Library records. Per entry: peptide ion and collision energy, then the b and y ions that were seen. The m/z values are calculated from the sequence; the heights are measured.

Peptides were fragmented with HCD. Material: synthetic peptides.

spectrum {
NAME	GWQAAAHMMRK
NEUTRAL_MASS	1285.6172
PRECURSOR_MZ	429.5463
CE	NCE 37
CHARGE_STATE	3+
m/z,intensity,Annotation
147.11,792,y1
244.11,552,b2
303.21,77,y2
351.68,714,y5(2+)
387.20,312,y6(2+)
422.72,215,y7(2+)
434.25,222,y3
458.24,296,y8(2+)
514.24,71,b5
565.29,999,y4
702.35,451,y5
773.39,374,y6
844.43,428,y7
915.47,180,y8
}

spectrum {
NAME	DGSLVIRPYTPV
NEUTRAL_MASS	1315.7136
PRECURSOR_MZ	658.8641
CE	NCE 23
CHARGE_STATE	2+
m/z,intensity,Annotation
173.06,16,b2
215.14,999,y2
260.09,150,b3
316.19,68,y3
373.17,201,b4
472.24,227,b5
529.32,10,y9(2+)
551.80,40,b10(2+)
576.30,115,y5
585.32,55,b6
600.32,22,b11(2+)
732.40,255,y6
741.43,192,b7
845.49,634,y7
944.56,362,y8
1001.54,71,b9
1057.64,63,y9
1102.59,936,b10
}

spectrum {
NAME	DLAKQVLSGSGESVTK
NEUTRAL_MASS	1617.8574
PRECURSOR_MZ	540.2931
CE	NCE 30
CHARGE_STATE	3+
m/z,intensity,Annotation
147.11,75,y1
229.12,202,b2
248.16,120,y2
278.66,22,b5(2+)
300.16,42,b3
328.19,75,b6(2+)
347.23,39,y3
354.18,62,y7(2+)
382.69,14,y8(2+)
384.73,27,b7(2+)
426.21,30,y9(2+)
428.25,159,b4
434.26,153,y4
482.75,9,y10(2+)
556.31,272,b5
563.30,75,y5
620.33,351,y6
655.38,999,b6
660.36,32,y13(2+)
695.88,134,y14(2+)
707.36,274,y7
764.38,484,y8
768.46,155,b7
851.41,980,y9
855.49,17,b8
912.51,24,b9
964.49,88,y10
1063.56,30,y11
1191.62,7,y12
}

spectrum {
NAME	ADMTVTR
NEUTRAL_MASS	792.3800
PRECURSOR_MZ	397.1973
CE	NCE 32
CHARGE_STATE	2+
m/z,intensity,Annotation
175.12,395,y1
187.07,253,b2
276.17,189,y2
304.17,34,y5(2+)
375.24,534,y3
476.28,999,y4
607.32,787,y5
722.35,323,y6
}

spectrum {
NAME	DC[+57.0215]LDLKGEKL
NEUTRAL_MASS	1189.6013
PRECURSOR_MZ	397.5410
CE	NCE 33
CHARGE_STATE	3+
m/z,intensity,Annotation
132.10,340,y1
260.20,504,y2
276.06,679,b2
287.68,336,y5(2+)
344.22,818,y6(2+)
389.15,244,b3
389.24,73,y3
401.74,799,y7(2+)
446.26,999,y4
458.28,346,y8(2+)
504.18,58,b4
574.36,923,y5
687.44,254,y6
802.47,506,y7
915.55,25,y8
}